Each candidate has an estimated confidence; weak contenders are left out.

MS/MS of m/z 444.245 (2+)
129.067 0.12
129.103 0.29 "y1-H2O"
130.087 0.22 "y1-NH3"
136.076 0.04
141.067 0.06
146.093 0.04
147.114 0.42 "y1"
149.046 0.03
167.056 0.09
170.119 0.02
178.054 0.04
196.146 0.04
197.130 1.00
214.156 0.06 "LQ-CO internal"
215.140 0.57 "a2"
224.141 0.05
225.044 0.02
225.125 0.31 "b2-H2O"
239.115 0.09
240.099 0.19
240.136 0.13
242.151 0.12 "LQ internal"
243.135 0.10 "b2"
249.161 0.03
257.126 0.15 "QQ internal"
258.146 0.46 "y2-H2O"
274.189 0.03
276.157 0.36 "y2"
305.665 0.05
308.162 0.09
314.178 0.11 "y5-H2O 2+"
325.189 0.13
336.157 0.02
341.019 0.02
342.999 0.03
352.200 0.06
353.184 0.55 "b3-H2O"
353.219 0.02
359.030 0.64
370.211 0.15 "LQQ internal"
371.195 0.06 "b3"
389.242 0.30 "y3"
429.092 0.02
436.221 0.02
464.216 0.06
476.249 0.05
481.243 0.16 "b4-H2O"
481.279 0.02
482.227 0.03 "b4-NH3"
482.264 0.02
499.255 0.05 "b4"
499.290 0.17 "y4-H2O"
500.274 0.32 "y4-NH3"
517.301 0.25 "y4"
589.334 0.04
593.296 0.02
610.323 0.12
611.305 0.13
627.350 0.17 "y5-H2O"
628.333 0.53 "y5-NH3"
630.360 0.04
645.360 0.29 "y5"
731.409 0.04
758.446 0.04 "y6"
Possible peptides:
1. ELQQIEK, probability 0.99
PTMs: none
Monoisotopic mass: 886.4760 Da
Intensity explained: 63%
Bond coverage: 6 of 6
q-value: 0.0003
From protein: DNA-directed RNA polymerase subunit alpha (rpoA, Q1Q168)
Order not fixed by the main ion series: none

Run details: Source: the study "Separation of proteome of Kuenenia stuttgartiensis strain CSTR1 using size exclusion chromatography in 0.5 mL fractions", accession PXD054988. In terms of species, the sample is from Candidatus Kuenenia stuttgartensis. Experimental condition: run type: fraction series; strain: CSTR1; material: cell extract; extract: size exclusion fraction F3 (0.5 mL); fraction: F3. The digest was prepared with trypsin. MS2 spectra: HCD, acquired on Orbitrap Fusion.